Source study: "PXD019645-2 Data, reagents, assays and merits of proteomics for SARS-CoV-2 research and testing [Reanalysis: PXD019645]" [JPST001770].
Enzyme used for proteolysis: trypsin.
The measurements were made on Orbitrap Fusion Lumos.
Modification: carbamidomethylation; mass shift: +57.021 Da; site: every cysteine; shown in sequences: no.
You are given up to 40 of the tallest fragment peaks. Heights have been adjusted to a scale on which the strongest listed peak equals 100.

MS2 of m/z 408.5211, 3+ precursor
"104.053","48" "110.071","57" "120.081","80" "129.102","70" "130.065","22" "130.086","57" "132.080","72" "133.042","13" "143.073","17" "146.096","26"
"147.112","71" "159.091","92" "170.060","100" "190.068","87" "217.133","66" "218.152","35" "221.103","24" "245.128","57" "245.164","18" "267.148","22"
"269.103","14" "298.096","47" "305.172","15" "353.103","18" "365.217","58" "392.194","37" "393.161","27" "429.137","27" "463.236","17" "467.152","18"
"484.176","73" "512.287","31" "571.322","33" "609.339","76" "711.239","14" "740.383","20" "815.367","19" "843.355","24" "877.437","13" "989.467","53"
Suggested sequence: WCHMPFFAK (high)
Mods: only the fixed ones; Calculated mass: 1222.5416 Da; Explained intensity: 64%; Cleavages seen: 7 of 8; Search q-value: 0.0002; Observed mass: 1222.541 Da; Stretches of unproven order: W1-C2
Matched peaks: 104.05 (M immonium), 110.07 (H immonium), 120.08 (F immonium), 129.10 (y1-H2O), 130.09 (y1-NH3), 133.04 (C(cam) immonium), 147.11 (y1), 159.09 (W immonium), 217.13 (int. PF-CO), 218.15 (y2), 245.13 (int. PF), 298.10 (int. CH), 305.17 (y5++), 365.22 (y3), 392.19 (int. PFF), 429.14 (int. CHM), 463.24 (int. PFFA), 484.18 (b3), 512.29 (y4), 609.34 (y5), 740.38 (y6), 877.44 (y7)